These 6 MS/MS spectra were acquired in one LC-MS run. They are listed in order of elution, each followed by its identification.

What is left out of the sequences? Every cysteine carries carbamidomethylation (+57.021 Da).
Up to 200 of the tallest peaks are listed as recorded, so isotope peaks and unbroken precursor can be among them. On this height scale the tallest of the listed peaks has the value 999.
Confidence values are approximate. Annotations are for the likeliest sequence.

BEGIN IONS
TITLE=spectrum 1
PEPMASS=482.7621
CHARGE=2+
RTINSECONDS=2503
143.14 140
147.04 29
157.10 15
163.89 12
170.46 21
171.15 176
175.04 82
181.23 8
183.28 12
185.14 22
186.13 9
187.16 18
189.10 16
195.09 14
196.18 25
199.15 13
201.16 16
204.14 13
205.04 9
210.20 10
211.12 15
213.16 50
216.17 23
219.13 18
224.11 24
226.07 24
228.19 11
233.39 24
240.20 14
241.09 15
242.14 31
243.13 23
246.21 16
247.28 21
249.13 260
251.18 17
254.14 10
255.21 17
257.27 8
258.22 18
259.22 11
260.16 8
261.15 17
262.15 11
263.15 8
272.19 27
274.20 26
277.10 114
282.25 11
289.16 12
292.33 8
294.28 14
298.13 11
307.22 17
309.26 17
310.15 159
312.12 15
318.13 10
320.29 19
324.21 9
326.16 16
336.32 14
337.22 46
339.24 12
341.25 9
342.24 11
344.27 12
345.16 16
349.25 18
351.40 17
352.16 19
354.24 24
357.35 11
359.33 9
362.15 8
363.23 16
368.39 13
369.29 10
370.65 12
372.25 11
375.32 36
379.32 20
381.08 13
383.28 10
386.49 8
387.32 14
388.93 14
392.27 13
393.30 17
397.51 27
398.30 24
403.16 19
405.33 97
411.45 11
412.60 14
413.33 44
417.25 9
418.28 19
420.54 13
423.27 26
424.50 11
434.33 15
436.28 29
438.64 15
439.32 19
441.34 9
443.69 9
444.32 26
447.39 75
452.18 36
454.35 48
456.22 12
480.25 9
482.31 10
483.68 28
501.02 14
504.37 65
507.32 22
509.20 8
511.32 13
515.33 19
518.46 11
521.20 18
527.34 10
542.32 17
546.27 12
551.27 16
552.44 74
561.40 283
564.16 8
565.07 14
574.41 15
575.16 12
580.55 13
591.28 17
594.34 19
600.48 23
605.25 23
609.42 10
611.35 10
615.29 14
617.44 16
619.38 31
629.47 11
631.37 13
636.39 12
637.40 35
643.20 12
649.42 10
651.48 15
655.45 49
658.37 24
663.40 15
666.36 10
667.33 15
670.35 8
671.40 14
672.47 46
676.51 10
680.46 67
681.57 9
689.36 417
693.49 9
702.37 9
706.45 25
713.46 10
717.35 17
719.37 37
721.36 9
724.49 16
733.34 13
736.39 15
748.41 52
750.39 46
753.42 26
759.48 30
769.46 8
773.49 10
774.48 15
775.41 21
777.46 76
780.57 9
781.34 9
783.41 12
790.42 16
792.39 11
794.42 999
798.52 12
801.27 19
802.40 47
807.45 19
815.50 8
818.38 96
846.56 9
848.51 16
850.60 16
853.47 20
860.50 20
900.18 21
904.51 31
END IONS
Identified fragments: 147.04 is y1 +K, 310.15 is y2 +Y, 423.27 is y3 +I, 552.44 is y4 +E, 277.10 is y4++, 680.46 is y5 +Q, 794.42 is y6 +N, 171.15 is b2 +AV, 413.33 is b4 +NQ, 655.45 is b6 +EI, 818.38 is b7 +Y, 405.33 is y3-H2O, 777.46 is y6-NH3, 637.40 is b6-H2O, 143.14 is a2, 681.57 is y5 iso1
Peptide candidates: {"AVNQEIYK": 0.99}
Bonds covered: 6 of 7; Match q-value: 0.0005; Observed mass: 963.510 Da

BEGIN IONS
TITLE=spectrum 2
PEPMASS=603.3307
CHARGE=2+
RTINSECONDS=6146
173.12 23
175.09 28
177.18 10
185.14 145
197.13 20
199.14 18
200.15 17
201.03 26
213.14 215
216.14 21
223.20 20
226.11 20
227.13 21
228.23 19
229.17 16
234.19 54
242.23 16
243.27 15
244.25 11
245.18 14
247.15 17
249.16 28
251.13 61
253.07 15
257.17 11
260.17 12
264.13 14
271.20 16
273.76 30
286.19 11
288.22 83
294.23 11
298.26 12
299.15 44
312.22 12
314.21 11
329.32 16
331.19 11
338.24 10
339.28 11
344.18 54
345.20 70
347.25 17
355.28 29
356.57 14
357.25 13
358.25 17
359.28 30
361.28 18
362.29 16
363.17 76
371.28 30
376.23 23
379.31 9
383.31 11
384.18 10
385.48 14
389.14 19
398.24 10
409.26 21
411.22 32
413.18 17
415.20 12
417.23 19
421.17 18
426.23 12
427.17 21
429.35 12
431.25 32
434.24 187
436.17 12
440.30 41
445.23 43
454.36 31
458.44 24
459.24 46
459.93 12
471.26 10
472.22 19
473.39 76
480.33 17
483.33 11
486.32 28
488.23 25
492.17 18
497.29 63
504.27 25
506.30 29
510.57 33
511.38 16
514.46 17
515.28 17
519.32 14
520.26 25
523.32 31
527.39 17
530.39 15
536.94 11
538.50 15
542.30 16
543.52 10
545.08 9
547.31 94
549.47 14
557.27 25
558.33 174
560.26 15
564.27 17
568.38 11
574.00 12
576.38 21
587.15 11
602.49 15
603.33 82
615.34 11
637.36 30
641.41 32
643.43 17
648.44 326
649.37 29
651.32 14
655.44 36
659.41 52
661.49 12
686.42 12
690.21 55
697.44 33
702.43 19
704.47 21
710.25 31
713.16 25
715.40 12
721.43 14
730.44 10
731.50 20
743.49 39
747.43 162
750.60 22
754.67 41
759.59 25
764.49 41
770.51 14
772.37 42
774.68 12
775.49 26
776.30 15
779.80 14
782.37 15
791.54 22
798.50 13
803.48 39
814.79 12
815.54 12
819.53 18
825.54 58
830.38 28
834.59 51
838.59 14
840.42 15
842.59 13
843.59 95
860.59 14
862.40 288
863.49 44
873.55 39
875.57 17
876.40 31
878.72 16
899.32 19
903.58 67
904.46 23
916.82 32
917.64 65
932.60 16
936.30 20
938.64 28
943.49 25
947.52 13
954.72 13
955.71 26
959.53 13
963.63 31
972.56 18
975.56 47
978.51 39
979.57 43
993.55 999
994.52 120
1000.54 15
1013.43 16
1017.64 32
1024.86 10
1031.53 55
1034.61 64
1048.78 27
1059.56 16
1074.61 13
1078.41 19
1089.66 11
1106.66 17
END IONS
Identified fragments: 234.19 is y2 +SK, 363.17 is y3 +E, 434.24 is y4 +A, 547.31 is y5 +I, 648.44 is y6 +T, 747.43 is y7 +V, 862.40 is y8 +D, 993.55 is y9 +M, 213.14 is b2 +VI, 344.18 is b3 +M, 459.24 is b4 +D, 558.33 is b5 +V, 659.41 is b6 +T, 772.37 is b7 +I, 843.59 is b8 +A, 216.14 is y2-H2O, 345.20 is y3-H2O, 975.56 is y9-H2O, 641.41 is b6-H2O, 825.54 is b8-H2O, 185.14 is a2, 431.25 is a4, 649.37 is y6 iso1, 863.49 is y8 iso1, 994.52 is y9 iso1
Peptide candidates: {"VIMDVTIAESK": 0.99}
Bonds covered: 8 of 10; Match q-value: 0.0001; Observed mass: 1204.647 Da

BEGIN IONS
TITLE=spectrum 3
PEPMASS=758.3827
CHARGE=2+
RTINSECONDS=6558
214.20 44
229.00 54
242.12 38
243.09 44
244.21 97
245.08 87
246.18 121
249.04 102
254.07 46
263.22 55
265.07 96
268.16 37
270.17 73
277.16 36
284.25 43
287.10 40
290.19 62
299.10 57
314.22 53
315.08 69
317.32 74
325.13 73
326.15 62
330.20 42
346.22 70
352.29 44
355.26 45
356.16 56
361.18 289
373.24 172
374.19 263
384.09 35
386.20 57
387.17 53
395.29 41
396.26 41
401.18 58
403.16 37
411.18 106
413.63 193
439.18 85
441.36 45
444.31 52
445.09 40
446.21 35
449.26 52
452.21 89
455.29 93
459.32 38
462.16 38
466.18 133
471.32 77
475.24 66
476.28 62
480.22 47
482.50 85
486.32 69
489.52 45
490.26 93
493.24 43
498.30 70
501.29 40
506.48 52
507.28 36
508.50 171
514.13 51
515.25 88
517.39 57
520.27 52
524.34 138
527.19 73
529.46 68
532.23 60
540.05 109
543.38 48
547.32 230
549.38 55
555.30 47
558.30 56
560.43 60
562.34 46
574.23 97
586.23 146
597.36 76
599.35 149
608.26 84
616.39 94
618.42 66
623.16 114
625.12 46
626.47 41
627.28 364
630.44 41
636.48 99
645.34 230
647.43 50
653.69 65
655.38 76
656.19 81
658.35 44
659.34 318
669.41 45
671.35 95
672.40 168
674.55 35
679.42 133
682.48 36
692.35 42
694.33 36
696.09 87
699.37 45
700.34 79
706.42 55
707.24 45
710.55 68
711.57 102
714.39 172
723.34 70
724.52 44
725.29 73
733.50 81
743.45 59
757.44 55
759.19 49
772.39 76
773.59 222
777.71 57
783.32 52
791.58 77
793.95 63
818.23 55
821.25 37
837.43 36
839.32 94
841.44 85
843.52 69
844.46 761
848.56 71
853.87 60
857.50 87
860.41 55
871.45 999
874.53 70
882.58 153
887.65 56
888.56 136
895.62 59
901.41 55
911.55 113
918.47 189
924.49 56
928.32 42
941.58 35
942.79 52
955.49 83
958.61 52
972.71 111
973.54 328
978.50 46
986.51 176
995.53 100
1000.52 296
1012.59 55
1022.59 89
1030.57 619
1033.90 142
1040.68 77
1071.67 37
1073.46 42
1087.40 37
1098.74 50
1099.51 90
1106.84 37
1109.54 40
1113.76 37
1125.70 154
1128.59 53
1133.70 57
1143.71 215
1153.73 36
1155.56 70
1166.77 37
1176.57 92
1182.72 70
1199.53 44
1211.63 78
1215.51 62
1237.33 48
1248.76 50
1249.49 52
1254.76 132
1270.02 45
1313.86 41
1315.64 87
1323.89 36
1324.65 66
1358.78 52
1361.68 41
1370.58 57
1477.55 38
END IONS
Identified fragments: 246.18 is y2 +AR, 361.18 is y3 +D, 476.28 is y4 +D, 547.32 is y5 +A, 743.45 is y7 +PV, 844.46 is y8 +T, 973.54 is y9 +E, 1030.57 is y10 +G, 1143.71 is y11 +L, 636.48 is y12++ +Q, 373.24 is b3 +MLQ, 486.32 is b4 +L, 543.38 is b5 +G, 672.40 is b6 +E, 773.59 is b7 +T, 1040.68 is b10 +PVA, 1155.56 is b11 +D, 955.49 is y9-H2O, 627.28 is y12-H2O++, 355.26 is b3-H2O, 356.16 is b3-NH3, 655.38 is b6-NH3, 1022.59 is b10-H2O, 1324.65 is b13-NH3
Peptide candidates: {"MLQLGETPVADDAR": 0.99}
Bonds covered: 10 of 13; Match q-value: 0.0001; Observed mass: 1514.751 Da

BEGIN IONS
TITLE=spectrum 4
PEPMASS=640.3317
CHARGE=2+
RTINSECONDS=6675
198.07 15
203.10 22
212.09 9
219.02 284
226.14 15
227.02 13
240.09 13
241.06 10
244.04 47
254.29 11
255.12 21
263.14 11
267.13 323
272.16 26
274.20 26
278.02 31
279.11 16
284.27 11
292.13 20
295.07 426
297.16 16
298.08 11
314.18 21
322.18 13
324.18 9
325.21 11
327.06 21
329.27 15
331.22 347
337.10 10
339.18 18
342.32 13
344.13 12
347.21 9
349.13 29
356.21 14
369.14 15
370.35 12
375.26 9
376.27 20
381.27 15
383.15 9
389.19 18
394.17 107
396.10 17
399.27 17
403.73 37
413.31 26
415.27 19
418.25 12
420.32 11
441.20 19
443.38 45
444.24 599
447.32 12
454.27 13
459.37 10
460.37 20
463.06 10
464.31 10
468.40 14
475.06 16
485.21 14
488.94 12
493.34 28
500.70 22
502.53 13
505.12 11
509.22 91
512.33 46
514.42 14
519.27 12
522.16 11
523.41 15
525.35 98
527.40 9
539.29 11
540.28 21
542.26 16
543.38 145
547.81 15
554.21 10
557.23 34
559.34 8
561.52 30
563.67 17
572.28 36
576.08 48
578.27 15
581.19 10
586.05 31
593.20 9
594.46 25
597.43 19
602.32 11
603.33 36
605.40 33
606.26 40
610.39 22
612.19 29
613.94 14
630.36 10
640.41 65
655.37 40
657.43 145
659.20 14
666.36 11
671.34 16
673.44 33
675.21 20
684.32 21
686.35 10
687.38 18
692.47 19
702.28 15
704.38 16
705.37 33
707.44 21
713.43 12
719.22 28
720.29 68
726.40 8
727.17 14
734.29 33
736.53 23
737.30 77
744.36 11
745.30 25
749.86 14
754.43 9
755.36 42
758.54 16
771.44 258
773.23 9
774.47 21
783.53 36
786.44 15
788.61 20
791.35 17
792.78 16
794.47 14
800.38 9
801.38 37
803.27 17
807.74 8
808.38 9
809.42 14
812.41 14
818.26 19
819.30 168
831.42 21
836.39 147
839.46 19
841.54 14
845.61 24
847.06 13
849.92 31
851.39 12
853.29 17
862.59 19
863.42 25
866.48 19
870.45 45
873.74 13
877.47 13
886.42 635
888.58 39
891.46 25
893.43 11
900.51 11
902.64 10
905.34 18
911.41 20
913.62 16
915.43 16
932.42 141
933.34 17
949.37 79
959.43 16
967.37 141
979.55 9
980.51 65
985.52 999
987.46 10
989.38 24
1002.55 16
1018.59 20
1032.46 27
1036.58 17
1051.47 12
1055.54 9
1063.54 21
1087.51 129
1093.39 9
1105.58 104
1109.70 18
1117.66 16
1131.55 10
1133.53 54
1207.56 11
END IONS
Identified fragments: 274.20 is y2 +VR, 331.22 is y3 +G, 444.24 is y4 +L, 543.38 is y5 +V, 272.16 is y5++, 657.43 is y6 +N, 771.44 is y7 +N, 886.42 is y8 +D, 985.52 is y9 +V, 295.07 is b2 +YM, 394.17 is b3 +V, 509.22 is b4 +D, 737.30 is b6 +NN, 836.39 is b7 +V, 949.37 is b8 +L, 1105.58 is b10 +GV, 314.18 is y3-NH3, 525.35 is y5-H2O, 376.27 is b3-H2O, 606.26 is b5-NH3, 719.22 is b6-H2O, 720.29 is b6-NH3, 819.30 is b7-NH3, 932.42 is b8-NH3, 989.38 is b9-NH3, 1087.51 is b10-H2O, 267.13 is a2, 933.34 is b8-NH3 iso1
Peptide candidates: {"YMVDNNVLGVR": 0.99}
Bonds covered: 9 of 10; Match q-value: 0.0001; Observed mass: 1278.649 Da

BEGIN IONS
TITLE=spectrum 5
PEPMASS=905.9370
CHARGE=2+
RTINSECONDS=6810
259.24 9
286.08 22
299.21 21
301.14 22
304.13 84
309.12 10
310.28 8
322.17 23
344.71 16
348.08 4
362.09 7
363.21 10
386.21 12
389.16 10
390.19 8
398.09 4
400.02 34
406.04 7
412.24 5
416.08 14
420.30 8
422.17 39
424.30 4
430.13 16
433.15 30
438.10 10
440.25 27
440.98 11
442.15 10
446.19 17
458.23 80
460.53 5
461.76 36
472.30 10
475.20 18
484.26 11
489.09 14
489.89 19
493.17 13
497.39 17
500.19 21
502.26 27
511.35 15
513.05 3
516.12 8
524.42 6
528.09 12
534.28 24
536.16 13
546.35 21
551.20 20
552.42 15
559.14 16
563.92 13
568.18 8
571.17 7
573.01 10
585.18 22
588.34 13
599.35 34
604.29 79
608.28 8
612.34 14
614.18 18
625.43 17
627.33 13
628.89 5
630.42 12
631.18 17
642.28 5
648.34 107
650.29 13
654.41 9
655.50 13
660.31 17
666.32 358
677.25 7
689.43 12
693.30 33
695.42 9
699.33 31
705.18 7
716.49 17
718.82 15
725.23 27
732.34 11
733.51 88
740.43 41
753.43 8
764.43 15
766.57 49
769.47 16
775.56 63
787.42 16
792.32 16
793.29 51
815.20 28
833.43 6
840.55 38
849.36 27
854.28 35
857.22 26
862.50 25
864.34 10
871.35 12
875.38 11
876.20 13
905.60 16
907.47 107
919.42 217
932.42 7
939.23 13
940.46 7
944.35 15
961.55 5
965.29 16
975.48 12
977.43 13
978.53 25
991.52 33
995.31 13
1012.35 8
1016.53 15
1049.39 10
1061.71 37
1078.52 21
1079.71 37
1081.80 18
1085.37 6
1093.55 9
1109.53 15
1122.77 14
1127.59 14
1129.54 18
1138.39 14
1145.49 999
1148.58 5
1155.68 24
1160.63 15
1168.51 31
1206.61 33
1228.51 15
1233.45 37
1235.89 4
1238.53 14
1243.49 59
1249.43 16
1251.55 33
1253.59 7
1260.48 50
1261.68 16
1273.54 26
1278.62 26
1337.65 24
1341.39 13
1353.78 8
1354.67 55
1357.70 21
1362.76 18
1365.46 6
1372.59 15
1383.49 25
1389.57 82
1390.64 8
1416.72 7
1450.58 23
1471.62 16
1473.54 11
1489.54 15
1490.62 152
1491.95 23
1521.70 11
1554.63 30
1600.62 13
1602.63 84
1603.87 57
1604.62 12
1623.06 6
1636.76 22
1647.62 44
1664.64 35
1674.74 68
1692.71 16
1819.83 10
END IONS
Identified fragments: 458.23 is y3 +PWR, 733.51 is y5 +QF, 862.50 is y6 +E, 919.42 is y7 +G, 1145.49 is y9 +PE, 1260.48 is y10 +D, 1602.63 is y13 +LTQ, 322.17 is b3 +HAL, 551.20 is b5 +TQ, 666.32 is b6 +D, 1078.52 is b10, 1206.61 is b11 +Q, 1450.58 is b13 +FP, 1636.76 is b14 +W, 440.25 is y3-H2O, 1243.49 is y10-NH3, 304.13 is b3-H2O, 534.28 is b5-NH3, 648.34 is b6-H2O, 1261.68 is y10 iso1
Peptide candidates: {"HALTQDPEGEQFPWR": 0.99}
Bonds covered: 11 of 14; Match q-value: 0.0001; Observed mass: 1809.859 Da

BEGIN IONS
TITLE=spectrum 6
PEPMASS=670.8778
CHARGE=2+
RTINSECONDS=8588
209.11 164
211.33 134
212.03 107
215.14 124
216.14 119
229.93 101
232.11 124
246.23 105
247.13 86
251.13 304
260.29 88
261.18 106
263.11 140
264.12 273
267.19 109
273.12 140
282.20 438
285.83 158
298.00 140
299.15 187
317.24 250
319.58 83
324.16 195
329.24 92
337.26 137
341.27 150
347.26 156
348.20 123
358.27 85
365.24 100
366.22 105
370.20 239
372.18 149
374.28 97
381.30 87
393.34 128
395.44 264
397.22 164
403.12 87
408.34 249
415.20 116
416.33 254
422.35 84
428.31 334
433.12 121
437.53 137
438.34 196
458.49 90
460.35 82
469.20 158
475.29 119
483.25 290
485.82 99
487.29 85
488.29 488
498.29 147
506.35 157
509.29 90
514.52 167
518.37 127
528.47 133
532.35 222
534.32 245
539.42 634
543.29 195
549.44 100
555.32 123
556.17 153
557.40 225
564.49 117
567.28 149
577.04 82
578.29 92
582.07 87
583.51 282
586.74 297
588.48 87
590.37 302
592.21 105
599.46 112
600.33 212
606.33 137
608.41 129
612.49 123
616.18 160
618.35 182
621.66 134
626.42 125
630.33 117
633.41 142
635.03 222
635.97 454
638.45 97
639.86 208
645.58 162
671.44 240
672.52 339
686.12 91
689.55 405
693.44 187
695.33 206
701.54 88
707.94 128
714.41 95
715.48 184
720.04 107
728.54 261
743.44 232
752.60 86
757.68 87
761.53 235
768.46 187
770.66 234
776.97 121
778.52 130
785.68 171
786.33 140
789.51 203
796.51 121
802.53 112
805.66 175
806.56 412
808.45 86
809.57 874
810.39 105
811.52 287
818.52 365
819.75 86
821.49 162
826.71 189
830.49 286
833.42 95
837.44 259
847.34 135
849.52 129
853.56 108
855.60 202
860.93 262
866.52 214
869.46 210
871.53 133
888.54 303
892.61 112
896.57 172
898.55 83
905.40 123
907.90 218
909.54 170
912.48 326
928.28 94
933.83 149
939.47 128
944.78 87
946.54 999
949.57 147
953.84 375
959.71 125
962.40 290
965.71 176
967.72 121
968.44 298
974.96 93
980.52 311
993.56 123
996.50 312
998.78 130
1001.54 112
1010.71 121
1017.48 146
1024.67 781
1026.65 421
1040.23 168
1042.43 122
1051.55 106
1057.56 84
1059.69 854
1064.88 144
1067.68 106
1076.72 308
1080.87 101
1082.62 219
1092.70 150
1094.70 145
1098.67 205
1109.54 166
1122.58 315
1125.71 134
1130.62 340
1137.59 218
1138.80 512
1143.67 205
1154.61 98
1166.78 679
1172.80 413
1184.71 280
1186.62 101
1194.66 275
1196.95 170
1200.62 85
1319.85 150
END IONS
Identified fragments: 317.24 is y3 +LGK, 416.33 is y4 +V, 809.57 is y7 +DMF, 946.54 is y8 +H, 1059.69 is y9 +L, 1172.80 is y10 +I, 282.20 is b3 +API, 395.44 is b4 +L, 532.35 is b5 +H, 778.52 is b7 +DM, 1024.67 is b9 +FV, 1194.66 is b11 +LG, 810.39 is y7 iso1
Peptide candidates: {"APILHDMFVLGK": 0.99}
Bonds covered: 8 of 11; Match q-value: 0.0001; Observed mass: 1339.741 Da

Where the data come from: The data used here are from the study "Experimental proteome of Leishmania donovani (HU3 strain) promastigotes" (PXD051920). Origin (species): Leishmania donovani. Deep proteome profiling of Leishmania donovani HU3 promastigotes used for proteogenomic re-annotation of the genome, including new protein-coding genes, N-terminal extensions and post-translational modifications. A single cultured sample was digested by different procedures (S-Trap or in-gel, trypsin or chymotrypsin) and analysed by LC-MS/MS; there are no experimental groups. Sample conditions: strain: HU3; material: promastigote cells; time: mid-logarithmic growth phase; medium: RPMI with 10% fetal bovine serum and hemin. Protease used: trypsin. Acquired on LTQ Orbitrap Velos. Fragment m/z values are accurate only to about 0.5.